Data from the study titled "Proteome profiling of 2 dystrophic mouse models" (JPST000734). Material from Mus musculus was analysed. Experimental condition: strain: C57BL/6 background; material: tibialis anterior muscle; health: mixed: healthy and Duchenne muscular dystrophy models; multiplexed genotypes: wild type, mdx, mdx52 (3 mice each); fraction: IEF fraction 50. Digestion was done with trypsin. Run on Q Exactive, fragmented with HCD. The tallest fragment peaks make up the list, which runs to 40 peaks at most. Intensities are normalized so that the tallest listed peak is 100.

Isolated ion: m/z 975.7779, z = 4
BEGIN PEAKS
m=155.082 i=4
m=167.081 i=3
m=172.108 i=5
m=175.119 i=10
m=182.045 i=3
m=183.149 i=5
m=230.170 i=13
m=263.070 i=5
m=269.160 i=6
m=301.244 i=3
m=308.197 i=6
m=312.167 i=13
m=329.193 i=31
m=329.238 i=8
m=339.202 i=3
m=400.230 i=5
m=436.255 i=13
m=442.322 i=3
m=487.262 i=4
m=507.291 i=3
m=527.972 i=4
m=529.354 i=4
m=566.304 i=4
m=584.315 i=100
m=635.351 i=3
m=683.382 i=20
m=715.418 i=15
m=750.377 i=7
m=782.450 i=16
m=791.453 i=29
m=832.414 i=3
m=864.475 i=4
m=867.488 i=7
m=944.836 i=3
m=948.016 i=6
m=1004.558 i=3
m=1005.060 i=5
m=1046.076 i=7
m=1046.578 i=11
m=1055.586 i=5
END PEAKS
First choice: (tmt)-VLSAN(deam)K(tmt)HGLSDPSEITPPIQAQDM(ox)IVVPSAPGR - leaning, 70% or (tmt)-VLSAN(deam)K(tmt)HGLSDPSEITP(ox)PIQAQDMIVVPSAPGR - doubtful, 10% or (tmt)-VLSAN(deam)K(tmt)HGLSDPSEITPP(ox)IQAQDMIVVPSAPGR - doubtful, 10%
These differ only in where the modification sits.
From protein: Myomesin 2 (Myom2, Q14BI5)
Residues: 585-617
Matched peaks, assuming the first: 584.315 (y6), 329.193 (y3), 791.453 (b11(2+)), 683.382 (y7), 782.450 (y8), 715.418 (b5), 436.255 (PPIQ internal), 312.167 (y3-17), 230.170 (tag ion), 1046.578 (b16-17(2+)), 175.119 (y1), 329.238 (b1), 1046.076 (b16-18(2+)), 308.197 (PPI internal), 948.016 (b14(2+)), 400.230 (y4), 1005.060 (b15(2+) isotope), 263.070 (DM(ox) internal), 487.262 (y5), 527.972 (b11(3+)), 155.082 (PG internal), 529.354 (b3), 566.304 (y6-18), 301.244 (a1), 507.291 (PPIQA internal), 442.322 (b2), 339.202 (PIQ internal), 635.351 (PPIQAQ internal), 1004.558 (b15(2+))